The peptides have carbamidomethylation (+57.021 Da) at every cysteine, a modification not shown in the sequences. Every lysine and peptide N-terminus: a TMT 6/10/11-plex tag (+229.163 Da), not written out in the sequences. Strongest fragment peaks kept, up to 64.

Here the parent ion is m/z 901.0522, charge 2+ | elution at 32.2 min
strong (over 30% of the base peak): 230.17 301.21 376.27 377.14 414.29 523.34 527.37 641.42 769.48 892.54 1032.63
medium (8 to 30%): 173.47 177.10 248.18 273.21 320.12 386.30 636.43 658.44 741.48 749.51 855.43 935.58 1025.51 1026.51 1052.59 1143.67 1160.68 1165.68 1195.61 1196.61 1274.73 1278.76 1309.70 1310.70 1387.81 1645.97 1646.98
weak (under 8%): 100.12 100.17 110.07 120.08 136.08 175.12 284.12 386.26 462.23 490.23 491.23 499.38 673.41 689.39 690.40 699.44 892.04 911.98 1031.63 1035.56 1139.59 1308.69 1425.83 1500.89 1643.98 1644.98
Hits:
1. ALLNQPGELLFK [99%]
Monoisotopic mass: 1800.0915 Da
Backbone bonds with an ion: 10 of 11
From protein: Very long-chain fatty acid transport protein (CTHT_0047700, G0SAT4)
Location: 423-434
Labelled peaks: {"1032.63": "y7+", "769.48": "b5+", "230.17": "intact tag", "414.29": "b2+", "641.42": "b4+", "376.27": "y1+", "301.21": "b1+", "527.37": "b3+", "892.54": "prec-NH3++", "523.34": "y2+", "741.48": "a5+", "636.43": "y3+", "1274.73": "y9+", "749.51": "y4+", "1052.59": "b8+", "1387.81": "y10+", "1165.68": "b9+", "1278.76": "b10+", "273.21": "a1+", "935.58": "y6+", "386.30": "a2+", "1143.67": "y8-NH3+", "1160.68": "y8+", "120.08": "Imm-F", "284.12": "int PGE", "1500.89": "y11+", "1425.83": "b11+", "499.38": "a3+", "892.04": "prec-H2O++", "1035.56": "b8-NH3+"}

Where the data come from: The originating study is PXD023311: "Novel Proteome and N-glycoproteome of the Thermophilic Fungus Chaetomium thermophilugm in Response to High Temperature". The sample under study is from Thermochaetoides thermophila. Sample details: strain: CGMCC 3.17990; material: mycelium; medium: CCM medium; time: 3 days growth; temperature: 30, 50 and 55 °C mixed in one TMT set; fraction: 2. Proteins were proteolysed with trypsin. The peptide ions were fragmented by HCD; the mass spectrometer was Q Exactive Plus.